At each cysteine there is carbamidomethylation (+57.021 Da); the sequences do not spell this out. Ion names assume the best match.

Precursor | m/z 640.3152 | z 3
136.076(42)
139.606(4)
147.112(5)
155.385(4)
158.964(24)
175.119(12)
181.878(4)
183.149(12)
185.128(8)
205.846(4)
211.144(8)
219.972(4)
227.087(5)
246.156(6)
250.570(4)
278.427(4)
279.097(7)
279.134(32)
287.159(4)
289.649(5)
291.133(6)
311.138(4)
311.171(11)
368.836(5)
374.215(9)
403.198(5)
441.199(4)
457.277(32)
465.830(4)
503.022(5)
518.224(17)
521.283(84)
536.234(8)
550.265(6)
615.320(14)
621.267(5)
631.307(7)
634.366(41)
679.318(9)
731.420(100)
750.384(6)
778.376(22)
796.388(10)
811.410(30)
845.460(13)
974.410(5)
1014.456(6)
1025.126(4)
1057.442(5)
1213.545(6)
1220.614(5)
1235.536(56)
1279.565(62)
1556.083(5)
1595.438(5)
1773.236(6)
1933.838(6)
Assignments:
- 175.119: y1+ +R
- 246.156: y2+ +A
- 374.215: y3+ +Q
- 521.283: y4+ +F
- 634.366: y5+ +L
- 731.420: y6+ +P
- 845.460: y7+ +N
- 536.234: b4+
- 796.388: b6+ +IF
- 403.198: b3-H2O+
- 518.224: b4-H2O+
- 631.307: b5-H2O+
- 778.376: b6-H2O+
- 1057.442: b8-NH3+
- 183.149: internal PL-CO
- 211.144: internal PL
- 279.097: internal YD
- 311.138: internal FY
- 136.076: imm. Y
Ranking:
  EYKDIFYDNPLFQAR (confidence 99%)
Mods: none; Molecular formula: C90H127N21O26; Theoretical neutral mass: 1917.9261 Da; Error: -1.2 ppm; Bond coverage: 9 of 14; Taxon: Candidatus Nitrosocaldus; Measured neutral mass: 1917.924 Da; Residues whose order the peaks leave open: E1-D4, I5-F6, Y7-D8

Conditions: Organism of origin: Candidatus Nitrosocaldus cavascurensis. The sample: material: cell membrane fraction; medium: freshwater medium with 1 mM ammonium chloride and 1 mM pyruvate; setting: bioreactor batch culture at 68 °C, pH 7.0; extract: n-dodecyl-beta-D-maltoside solubilized membrane proteins, blue-native PAGE gel bands. Peptides were generated by digestion with trypsin. Data acquired on Q Exactive HF. Processing: isotope clusters collapsed and converted to charge 1; other peaks left as measured.